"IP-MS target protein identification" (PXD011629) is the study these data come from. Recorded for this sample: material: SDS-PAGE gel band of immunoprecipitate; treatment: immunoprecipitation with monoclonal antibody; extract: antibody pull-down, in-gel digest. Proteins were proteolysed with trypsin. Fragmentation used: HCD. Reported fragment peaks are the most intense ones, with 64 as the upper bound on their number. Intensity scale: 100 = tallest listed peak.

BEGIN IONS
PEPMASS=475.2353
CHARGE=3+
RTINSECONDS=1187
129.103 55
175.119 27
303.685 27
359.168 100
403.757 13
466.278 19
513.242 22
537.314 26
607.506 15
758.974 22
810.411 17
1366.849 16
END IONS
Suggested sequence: RSDPGTSGEAYKR
Match probability: 99%
Monoisotopic mass: 1422.6852 Da
Bond coverage: 6 of 12
Source protein: Presenilin-associated rhomboid-like protein, mitochondrial (PARL, Q9H300)
Species: Homo sapiens
Order not shown by the fragments: R1-D3, P4-G5, S7-E9, Y11-K12
Fragment assignments: 175.119 is y1, 466.278 is y3, 537.314 is y4, 810.411 is y7, 359.168 is b3, 513.242 is b5